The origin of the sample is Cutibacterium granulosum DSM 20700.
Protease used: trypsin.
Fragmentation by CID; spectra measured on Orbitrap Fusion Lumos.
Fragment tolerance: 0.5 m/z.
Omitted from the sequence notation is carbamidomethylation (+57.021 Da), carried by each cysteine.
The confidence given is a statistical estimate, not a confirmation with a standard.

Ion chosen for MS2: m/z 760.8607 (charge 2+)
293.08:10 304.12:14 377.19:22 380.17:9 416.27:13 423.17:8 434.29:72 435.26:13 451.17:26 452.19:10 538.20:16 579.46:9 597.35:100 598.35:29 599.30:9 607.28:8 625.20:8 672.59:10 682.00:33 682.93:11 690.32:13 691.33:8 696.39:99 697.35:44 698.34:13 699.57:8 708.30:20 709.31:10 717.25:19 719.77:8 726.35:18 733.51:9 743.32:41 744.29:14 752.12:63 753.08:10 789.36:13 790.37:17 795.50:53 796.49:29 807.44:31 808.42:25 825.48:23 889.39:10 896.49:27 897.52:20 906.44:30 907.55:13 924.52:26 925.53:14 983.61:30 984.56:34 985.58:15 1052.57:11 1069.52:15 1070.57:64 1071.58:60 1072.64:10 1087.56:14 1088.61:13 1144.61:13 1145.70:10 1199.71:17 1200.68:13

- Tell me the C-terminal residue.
  Lysine, K.

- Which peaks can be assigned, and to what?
  y3+ = 377.19 | y4+ = 434.29 | y5+ = 597.35 | y6+ = 696.39 | y7+ = 795.50 | y8+ = 896.49 | y9+ = 983.61 | y10+ = 1070.57 | y11+ = 1199.71 | y12++ = 682.00 | b4+ = 451.17 | b5+ = 538.20 | b6+ = 625.20 | b7+ = 726.35 | b8+ = 825.48 | b9+ = 924.52 | b10+ = 1087.56 | b11+ = 1144.61 | y4-H2O+ = 416.27 | y10-H2O+ = 1052.57 | b3-H2O+ = 304.12 | b6-H2O+ = 607.28 | b7-H2O+ = 708.30 | b8-H2O+ = 807.44 | b9-H2O+ = 906.44 | b10-H2O+ = 1069.52 | a4+ = 423.17 | prec-H2O++ = 752.12 | y4+ iso1 = 435.26 | b4+ iso1 = 452.19 | y5+ iso1 = 598.35 | y6+ iso1 = 697.35 | b7-H2O+ iso1 = 709.31 | y7+ iso1 = 796.49 | y8+ iso1 = 897.52 | b9-H2O+ iso1 = 907.55 | b9+ iso1 = 925.53 | b11+ iso1 = 1145.70 | y11+ iso1 = 1200.68

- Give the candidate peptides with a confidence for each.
  ASYESSTVVYGTEK
Reliability: very high, 99%
Not ruled out: none

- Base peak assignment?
  The ion observed at m/z 597.35 is y5+. It represents the last 5 residues (YGTEK), charge 1+.

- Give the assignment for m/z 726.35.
  m/z 726.35 is due to b7+, that is, the first 7 residues (ASYESST), charge 1+.